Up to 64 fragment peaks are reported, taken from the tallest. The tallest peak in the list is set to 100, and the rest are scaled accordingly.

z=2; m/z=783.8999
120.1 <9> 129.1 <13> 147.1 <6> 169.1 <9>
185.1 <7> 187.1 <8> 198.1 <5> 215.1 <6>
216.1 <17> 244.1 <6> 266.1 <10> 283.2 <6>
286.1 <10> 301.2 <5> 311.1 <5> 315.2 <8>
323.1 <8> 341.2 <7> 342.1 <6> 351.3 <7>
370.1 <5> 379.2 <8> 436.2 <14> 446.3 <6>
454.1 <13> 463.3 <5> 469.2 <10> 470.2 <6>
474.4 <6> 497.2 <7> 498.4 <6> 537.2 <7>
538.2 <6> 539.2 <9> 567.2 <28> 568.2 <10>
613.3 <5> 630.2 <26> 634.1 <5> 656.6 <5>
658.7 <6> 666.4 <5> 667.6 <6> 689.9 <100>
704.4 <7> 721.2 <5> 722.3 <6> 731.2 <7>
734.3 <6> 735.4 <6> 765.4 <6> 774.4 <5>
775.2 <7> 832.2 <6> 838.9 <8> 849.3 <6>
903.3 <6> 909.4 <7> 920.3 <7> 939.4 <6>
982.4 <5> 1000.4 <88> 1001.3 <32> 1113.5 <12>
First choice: MGPPALPATTPSQGNK 0.99
Precursor mass error: -1.2 ppm
Bonds covered: 9 of 15
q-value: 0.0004
Source protein: Polycomb group protein Psc (Psc, P35820)
Location: 921-936
Annotated peaks:
147.1,y(1)
446.3,y(4)
630.2,y(6)
731.2,y(7)
1000.4,y(10)
1113.5,y(11)
689.9,y(14)++
286.1,b(3)
454.1,b(5)
567.2,b(6)
735.4,b(8)
129.1,y(1)-H2O
244.1,y(2)-NH3
613.3,y(6)-NH3
982.4,y(10)-H2O
436.2,b(5)-H2O
539.2,a(6)
909.4,a(10)
568.2,b(6) iso1
1001.3,y(10) iso1

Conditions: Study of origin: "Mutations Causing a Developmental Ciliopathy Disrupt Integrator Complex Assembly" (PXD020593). Organisms in this study: Drosophila melanogaster and Homo sapiens. The study identifies INTS13 germline variants in families with an oral-facial-digital ciliopathy and tests how they affect Integrator complex assembly. These runs are affinity pull-downs from nuclear extracts of S2 cells expressing tagged wild-type INTS13, the two patient-derived INTS13 variants, or INTS15, compared with control pull-downs, to identify co-purifying Integrator subunits. Conditions of this sample: strain: S2. Proteins were digested with trypsin. The instrument was Orbitrap Fusion. Low-resolution MS/MS; allow 0.5 m/z on fragment masses.